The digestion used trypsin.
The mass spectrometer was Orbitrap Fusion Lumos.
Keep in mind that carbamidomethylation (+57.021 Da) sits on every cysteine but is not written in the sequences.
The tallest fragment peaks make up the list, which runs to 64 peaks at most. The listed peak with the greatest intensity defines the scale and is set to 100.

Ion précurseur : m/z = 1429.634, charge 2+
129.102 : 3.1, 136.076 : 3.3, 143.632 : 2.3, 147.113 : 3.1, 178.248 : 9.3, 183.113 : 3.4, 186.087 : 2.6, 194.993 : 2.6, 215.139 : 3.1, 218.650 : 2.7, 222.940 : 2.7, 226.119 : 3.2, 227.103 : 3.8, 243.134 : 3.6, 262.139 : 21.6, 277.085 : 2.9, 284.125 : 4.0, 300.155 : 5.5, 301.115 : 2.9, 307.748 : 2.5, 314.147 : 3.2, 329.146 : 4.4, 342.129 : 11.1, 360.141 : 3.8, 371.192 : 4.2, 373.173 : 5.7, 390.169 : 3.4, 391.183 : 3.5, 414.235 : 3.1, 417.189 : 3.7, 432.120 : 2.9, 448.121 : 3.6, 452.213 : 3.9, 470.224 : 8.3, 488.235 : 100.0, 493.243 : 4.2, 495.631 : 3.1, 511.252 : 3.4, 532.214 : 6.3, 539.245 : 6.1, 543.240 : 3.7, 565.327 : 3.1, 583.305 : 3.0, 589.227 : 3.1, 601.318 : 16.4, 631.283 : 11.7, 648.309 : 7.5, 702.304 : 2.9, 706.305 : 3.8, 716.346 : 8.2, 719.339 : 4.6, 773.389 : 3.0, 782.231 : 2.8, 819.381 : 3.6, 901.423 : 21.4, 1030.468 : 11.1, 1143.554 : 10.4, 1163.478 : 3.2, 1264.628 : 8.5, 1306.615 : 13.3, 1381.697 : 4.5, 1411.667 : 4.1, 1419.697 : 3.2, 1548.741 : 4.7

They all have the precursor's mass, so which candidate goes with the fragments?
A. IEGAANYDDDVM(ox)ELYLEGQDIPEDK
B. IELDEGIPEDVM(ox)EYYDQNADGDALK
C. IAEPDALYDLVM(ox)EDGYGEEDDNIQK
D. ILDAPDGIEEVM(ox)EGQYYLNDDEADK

Chosen: A (IEGAANYDDDVM(ox)ELYLEGQDIPEDK). b and y ions matched in the spectrum: 17 for A, 2 for B, 1 for C and 2 for D.

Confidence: 99%
Annotated peaks: y1 at 147.113, y2 at 262.139, y3 at 391.183, y4 at 488.235, y5 at 601.318, y6 at 716.346, y8 at 901.423, y9 at 1030.468, y10 at 1143.554, y11 at 1306.615, y12 at 1419.697, y13 at 1548.741, b2 at 243.134, b3 at 300.155, b4 at 371.192, b7 at 719.339, b11 at 1163.478, y1-H2O at 129.102, y3-H2O at 373.173, y4-H2O at 470.224, y5-H2O at 583.305, b6-NH3 at 539.245, b7-NH3 at 702.304, a2 at 215.139, int AN at 186.087, int PE at 227.103, int M(ox)E at 277.085, int GQD at 301.115, int GAAN at 314.147, int EGAA at 329.146, int PED at 342.129, int M(ox)EL at 390.169, imm. Y at 136.076